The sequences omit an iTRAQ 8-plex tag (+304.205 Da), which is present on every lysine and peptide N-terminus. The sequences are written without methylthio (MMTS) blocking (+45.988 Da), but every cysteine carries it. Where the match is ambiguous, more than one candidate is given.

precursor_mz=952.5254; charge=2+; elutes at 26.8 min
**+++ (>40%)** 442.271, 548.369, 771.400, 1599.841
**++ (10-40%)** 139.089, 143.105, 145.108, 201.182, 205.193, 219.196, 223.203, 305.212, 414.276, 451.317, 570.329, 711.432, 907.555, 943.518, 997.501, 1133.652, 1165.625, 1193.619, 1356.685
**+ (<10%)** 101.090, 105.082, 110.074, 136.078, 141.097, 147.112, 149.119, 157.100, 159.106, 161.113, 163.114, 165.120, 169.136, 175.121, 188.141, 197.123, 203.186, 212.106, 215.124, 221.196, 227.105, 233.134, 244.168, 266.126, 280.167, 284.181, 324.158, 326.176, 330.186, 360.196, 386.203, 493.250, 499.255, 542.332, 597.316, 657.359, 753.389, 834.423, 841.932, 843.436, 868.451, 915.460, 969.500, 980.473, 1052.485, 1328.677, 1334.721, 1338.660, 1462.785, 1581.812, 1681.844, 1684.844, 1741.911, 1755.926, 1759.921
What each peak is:
mz,ion
451.32,y1
548.37,y2
711.43,y3
907.56,y5
1133.65,y7
1334.72,y9
1462.79,y10
442.27,b1
570.33,b2
657.36,b3
771.40,b4
868.45,b5
997.50,b6
499.26,b6^2
1193.62,b8
597.32,b8^2
1356.69,b9
753.39,b4-H2O
980.47,b6-NH3
1338.66,b9-H2O
414.28,a1
542.33,a2
969.50,a6
1165.63,a8
943.52,p-H2O^2
324.16,PEP internal
136.08,imm(Y)
305.21,tag ion
Best match: HQSNPEPVYPK (prob. 0.99)
Mods: only the fixed ones | Molecular formula: C72[13C]14H134N22[15N]2O24 | Mass error: -2.7 ppm | Explained intensity: 61% | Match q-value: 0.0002 | From protein: Oxalate--CoA ligase (Lalb_Chr19g0130791, A0A6A4NU50) | Measured neutral mass: 1903.036 Da | Order taken from the database: P7-V8

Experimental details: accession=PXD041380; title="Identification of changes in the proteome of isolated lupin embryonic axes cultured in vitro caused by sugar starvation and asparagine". Species listed for the study: Lupinus albus and Lupinus mutabilis. Recorded for this sample: material: embryonic axes; time: 96 h in vitro culture; medium: Heller medium. Peptides were produced with trypsin as the protease. The experiment used Q Exactive as its mass spectrometer.